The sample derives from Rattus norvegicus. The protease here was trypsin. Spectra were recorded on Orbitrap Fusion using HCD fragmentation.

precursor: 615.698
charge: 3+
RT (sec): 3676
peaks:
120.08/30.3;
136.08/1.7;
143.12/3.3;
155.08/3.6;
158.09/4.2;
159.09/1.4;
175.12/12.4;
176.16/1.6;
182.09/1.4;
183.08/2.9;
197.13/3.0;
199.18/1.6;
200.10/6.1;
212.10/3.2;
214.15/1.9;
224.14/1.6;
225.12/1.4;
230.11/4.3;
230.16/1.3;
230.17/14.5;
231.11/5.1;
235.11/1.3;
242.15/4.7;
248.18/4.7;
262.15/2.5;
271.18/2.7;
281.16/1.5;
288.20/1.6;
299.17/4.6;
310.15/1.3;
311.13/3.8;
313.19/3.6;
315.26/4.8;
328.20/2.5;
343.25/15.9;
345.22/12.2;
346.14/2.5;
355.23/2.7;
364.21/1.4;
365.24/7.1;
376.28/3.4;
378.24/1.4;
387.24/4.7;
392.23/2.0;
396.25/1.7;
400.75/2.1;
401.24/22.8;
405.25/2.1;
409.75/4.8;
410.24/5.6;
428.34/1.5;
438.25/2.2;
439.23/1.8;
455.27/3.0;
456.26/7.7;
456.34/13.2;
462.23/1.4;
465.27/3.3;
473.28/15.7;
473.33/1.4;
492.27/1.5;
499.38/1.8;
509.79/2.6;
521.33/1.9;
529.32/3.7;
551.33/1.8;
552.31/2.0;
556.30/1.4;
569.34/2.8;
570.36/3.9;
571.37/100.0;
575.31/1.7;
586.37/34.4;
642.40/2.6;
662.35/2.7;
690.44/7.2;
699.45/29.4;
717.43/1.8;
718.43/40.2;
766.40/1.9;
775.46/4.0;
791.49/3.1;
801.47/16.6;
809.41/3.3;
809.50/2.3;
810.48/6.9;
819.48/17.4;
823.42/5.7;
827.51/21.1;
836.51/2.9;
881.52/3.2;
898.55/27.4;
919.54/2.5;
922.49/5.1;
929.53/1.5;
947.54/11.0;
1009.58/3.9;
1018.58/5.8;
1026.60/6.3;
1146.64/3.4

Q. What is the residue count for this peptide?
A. 14 residues in total.

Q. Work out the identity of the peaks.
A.
120.08,imm F
158.09,y1-NH3
175.12,y1
200.10,int. QA
212.10,int. TQ-H2O
214.15,int. QL-CO
230.11,int. TQ
230.17,whole tag
242.15,int. QL
271.18,y2-NH3
288.20,y2
299.17,int. LQG
313.19,int. AQL
315.26,a1
328.20,y3-NH3
343.25,b1
345.22,y3
355.23,int. QLL
428.34,a2
455.27,y4-H2O
456.26,y4-NH3
456.34,b2
473.28,y4
569.34,y5-NH3
571.37,b3
586.37,y5
690.44,a4
699.45,y6
718.43,b4
791.49,a5
801.47,b5-H2O
810.48,y7-NH3
819.48,b5
827.51,y7
881.52,y8-NH3
898.55,y8
919.54,a6
929.53,b6-H2O
947.54,b6
1009.58,y9-NH3
1018.58,b7
1026.60,y9
1146.64,b8

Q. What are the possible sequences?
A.
1. [TMT6plex]-LLDFTQAQLLQGLR - 0.99

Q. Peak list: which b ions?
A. b1, b2, b3, b4, b5, b6, b7 and b8.

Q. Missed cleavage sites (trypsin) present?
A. Count: 0.

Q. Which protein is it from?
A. NBAS subunit of NRZ tethering complex (Nbas, F1M0U5), residues 1661 to 1674; the same sequence is also encoded elsewhere (other genes: 1).